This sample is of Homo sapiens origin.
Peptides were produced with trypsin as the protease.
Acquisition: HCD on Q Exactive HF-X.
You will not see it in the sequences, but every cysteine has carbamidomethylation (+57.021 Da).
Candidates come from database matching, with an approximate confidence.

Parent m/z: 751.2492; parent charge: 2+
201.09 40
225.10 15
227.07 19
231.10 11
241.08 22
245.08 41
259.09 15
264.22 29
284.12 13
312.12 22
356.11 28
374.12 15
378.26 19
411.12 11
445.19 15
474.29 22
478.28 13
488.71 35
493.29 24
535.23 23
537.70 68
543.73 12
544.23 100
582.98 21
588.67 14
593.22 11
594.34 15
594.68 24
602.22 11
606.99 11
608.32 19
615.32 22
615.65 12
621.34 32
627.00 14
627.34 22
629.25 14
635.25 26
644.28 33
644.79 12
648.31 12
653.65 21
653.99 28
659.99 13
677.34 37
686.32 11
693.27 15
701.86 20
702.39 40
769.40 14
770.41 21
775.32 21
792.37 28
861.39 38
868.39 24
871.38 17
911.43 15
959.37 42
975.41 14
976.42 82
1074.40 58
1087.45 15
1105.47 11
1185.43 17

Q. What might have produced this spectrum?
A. EAEDS[Phospho]DS[Phospho]DDNIK[Label:2H(4)]
Confidence in the match: almost certain

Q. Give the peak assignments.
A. 537.70 = y9-98^2; 1074.40 = y9-98; 959.37 = y8-98; 201.09 = b2; 677.34 = y6-98; 264.22 = y2; 792.37 = y7-98; 493.29 = y4; 312.12 = b3-18; 775.32 = y6; 608.32 = y5; 378.26 = y3; 602.22 = y10-98^2

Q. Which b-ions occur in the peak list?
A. b2.

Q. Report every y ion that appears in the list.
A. y2, y3, y4, y5 and y6.